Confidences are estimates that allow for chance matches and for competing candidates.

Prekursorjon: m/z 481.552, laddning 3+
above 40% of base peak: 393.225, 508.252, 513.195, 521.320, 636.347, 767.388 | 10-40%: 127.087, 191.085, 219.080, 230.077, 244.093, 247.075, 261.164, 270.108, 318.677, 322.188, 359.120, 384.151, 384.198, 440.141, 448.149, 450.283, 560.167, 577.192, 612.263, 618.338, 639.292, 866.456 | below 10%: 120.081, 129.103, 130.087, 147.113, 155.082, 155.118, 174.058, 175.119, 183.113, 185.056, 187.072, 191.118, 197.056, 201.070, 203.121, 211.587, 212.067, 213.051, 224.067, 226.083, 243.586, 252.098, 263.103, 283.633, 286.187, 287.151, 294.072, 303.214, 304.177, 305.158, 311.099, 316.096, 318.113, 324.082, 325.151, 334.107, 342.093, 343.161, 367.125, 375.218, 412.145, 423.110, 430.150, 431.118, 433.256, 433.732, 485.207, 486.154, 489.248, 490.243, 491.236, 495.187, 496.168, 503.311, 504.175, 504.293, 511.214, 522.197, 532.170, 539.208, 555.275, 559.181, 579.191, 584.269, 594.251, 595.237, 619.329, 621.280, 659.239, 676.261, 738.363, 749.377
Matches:
1) M(ox)ADNEVMDAFRK, firm, 99%
Explained intensity: 66%
Bonds covered: 10 of 11
Protein: Transcriptional adapter 3 (TADA3, O75528)
Organism: Homo sapiens
Measured neutral mass: 1441.634 Da
Ion assignments: 120.08 [F immonium] | 129.10 [y1-H2O] | 130.09 [y1-NH3] | 147.11 [y1] | 155.08 [b2-CH4SO] | 187.07 [AD internal] | 191.09 [a2] | 201.07 [b2-H2O] | 219.08 [b2] | 226.08 [NE-H2O internal] | 230.08 [DN internal] | 244.09 [NE internal] | 247.08 [MD internal] | 261.16 [y4++] | 270.11 [b3-CH4SO] | 286.19 [y2-NH3] | 303.21 [y2] | 304.18 [FR internal] | 316.10 [b3-H2O] | 318.11 [MDA internal] | 318.68 [y5++] | 325.15 [NEV-H2O internal] | 334.11 [b3] | 343.16 [NEV internal] | 359.12 [DNE internal] | 384.15 [b4-CH4SO] | 384.20 [y6++] | 433.26 [y3-NH3] | 433.73 [y7++] | 448.15 [b4] | 450.28 [y3] | 489.25 [y8-H2O++] | 490.24 [DAFR internal] | 503.31 [y4-H2O] | 504.29 [y4-NH3] | 513.20 [b5-CH4SO] | 521.32 [y4] | 555.28 [y9++] | 559.18 [b5-H2O] | 560.17 [b5-NH3] | 577.19 [b5] | 612.26 [b6-CH4SO] | 618.34 [y5-H2O] | 636.35 [y5] | 659.24 [b6-NH3] | 676.26 [b6] | 749.38 [y6-H2O] | 767.39 [y6] | 866.46 [y7]

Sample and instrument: Species of origin: Homo sapiens. Digestion protease: trypsin. The fragments were produced by HCD.